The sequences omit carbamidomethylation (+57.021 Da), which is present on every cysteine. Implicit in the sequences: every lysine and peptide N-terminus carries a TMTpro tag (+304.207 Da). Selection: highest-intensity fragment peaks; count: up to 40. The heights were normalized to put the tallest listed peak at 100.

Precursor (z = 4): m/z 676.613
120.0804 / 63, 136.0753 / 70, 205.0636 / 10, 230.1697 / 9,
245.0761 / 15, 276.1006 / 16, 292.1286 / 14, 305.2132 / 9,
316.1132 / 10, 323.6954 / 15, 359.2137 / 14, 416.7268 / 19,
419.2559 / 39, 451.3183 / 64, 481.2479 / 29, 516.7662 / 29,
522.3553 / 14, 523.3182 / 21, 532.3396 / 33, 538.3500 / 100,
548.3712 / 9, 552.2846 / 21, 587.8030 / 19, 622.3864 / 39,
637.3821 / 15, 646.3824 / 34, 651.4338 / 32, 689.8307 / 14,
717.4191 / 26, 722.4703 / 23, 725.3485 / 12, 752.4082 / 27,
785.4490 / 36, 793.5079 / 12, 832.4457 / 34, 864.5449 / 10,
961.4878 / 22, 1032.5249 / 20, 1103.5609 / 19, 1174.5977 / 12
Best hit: NINADEAAAM[Oxidation]GAVYQAAALSK (very strong)
PTMs: oxidation on M10 | Explained intensity: 61% | Cleavages seen: 15 of 20 | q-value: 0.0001 | Protein: Hypoxia up-regulated protein 1 (HYOU1, Q9Y4L1) | Taxon: Homo sapiens | Precursor neutral mass: 2702.423 Da | Residues whose order the peaks leave open: M10-Q15
Ions assigned: y1 = 451.3183, y2 = 538.3500, y3 = 651.4338, y4 = 722.4703, y5 = 793.5079, y6 = 864.5449, b1 = 419.2559, b2 = 532.3396, b3 = 646.3824, b4 = 717.4191, b5 = 832.4457, b6 = 961.4878, b7 = 1032.5249, b8 = 1103.5609, b9 = 1174.5977, int(M[Oxidation]G) = 205.0636, int(DE) = 245.0761, int(AM[Oxidation]G) = 276.1006, int(YQ) = 292.1286, int(ADE) = 316.1132, immonium Y = 136.0753, tag ion = 305.2132

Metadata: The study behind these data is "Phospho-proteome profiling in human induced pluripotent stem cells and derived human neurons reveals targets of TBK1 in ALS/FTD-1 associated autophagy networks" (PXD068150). This sample is of Homo sapiens origin. Experimental condition: method: TMTpro 18-plex, Orbitrap HCD MS2. Peptides were generated by digestion with trypsin. Fragmentation: HCD.